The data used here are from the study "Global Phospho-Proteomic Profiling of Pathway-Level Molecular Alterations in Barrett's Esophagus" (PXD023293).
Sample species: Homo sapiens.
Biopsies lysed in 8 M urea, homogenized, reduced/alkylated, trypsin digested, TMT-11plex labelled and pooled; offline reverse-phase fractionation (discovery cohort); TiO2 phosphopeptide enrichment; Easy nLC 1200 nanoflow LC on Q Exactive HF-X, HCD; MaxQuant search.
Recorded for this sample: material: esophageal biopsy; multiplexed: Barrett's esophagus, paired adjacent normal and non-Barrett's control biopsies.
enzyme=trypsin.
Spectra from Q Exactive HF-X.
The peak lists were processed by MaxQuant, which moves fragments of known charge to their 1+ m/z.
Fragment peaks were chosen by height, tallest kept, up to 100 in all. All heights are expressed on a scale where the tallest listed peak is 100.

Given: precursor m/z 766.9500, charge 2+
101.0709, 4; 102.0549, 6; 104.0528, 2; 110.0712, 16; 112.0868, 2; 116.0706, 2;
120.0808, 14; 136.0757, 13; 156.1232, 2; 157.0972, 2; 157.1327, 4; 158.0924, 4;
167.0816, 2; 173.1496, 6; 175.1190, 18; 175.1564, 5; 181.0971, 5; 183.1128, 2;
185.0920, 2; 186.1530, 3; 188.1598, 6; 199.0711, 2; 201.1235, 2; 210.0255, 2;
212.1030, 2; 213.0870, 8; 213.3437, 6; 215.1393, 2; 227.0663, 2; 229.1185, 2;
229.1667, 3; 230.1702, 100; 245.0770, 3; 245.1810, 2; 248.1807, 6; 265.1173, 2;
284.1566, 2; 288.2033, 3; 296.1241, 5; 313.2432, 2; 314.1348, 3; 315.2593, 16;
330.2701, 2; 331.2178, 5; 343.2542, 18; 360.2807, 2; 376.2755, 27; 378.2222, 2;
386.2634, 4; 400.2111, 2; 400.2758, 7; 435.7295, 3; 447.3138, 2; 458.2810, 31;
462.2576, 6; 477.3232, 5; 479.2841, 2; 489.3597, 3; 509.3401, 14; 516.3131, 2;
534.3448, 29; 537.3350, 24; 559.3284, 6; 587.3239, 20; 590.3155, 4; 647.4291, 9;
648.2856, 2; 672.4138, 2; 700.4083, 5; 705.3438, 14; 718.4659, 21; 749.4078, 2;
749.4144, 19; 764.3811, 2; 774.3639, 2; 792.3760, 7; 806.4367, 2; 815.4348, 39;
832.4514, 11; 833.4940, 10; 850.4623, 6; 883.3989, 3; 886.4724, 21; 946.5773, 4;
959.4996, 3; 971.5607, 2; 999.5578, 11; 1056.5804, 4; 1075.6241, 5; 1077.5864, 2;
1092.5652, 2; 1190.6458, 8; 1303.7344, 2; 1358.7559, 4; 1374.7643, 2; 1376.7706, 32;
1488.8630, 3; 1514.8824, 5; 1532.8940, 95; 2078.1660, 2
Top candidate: (+229.16)-IDEIDAIGTK(+229.16)
Reliability: 95%
Mods: a TMT 6/10/11-plex tag on the N-terminus and a TMT 6/10/11-plex tag on K10 | Precursor mass error: -0.6 ppm | Share of listed intensity explained: 56% | Backbone bonds with an ion: 9 of 9 | Measured neutral mass: 1531.885 Da | Order not fixed by the main ion series: none
Assignments: 102.0549 (Imm-E), 230.1702 (whole tag), 315.2593 (a1), 343.2542 (b1), 376.2755 (y1), 458.2810 (b2), 477.3232 (y2), 534.3448 (y3), 559.3284 (a3), 587.3239 (b3), 647.4291 (y4), 672.4138 (a4), 700.4083 (b4), 718.4659 (y5), 815.4348 (b5), 833.4940 (y6), 886.4724 (b6), 946.5773 (y7), 971.5607 (a7), 999.5578 (b7), 1056.5804 (b8), 1075.6241 (y8), 1190.6458 (y9), 1532.8940 (parent)